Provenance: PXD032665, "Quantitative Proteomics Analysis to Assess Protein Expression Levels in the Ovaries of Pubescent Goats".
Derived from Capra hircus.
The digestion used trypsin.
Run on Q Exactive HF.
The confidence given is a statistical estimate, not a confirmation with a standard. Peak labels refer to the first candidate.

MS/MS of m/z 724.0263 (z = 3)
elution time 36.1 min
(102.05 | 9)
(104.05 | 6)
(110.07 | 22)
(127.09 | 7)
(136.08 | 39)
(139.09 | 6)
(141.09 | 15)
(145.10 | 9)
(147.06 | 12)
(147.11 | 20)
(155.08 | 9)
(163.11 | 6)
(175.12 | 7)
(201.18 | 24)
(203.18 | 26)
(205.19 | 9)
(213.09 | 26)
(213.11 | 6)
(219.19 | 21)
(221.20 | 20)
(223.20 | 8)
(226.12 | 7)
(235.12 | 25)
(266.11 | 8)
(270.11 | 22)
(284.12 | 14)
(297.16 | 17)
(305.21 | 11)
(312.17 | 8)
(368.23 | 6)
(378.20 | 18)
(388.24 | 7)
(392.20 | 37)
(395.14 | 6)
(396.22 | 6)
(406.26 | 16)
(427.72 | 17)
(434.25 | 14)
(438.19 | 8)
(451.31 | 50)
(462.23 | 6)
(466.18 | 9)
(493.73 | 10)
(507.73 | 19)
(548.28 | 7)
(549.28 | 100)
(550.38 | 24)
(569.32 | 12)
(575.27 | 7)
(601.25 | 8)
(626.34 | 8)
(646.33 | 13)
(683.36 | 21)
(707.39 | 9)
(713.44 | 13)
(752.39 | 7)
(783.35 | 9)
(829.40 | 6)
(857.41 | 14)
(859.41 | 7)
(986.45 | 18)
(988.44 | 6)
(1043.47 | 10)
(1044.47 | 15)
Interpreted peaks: [(451.31, "y1"), (550.38, "y2"), (713.44, "y3"), (406.26, "b1"), (569.32, "b2"), (626.34, "b3"), (683.36, "b4"), (857.41, "b5"), (986.45, "b6"), (1043.47, "b7"), (266.11, "int(EGP-H2O)"), (270.11, "int(GPD)"), (284.12, "int(EGP)"), (102.05, "Imm-E"), (104.05, "Imm-M"), (136.08, "Imm-Y"), (305.21, "cleaved tag")]
Suggested sequence: [iTRAQ8plex]-TYGGC[Propionamide]EGPDAMYVK[iTRAQ8plex] [0.90]
PTMs: an iTRAQ 8-plex tag on the N-terminus, propionamide on C5 and an iTRAQ 8-plex tag on K14
Elemental formula: C81[13C]14H148N22[15N]2O29S2
Precursor error: -5.8 ppm
Intensity explained: 31%
Bond coverage: 10 of 13
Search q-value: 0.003
Precursor neutral mass: 2169.057 Da
Residues whose order the peaks leave open: P8-M11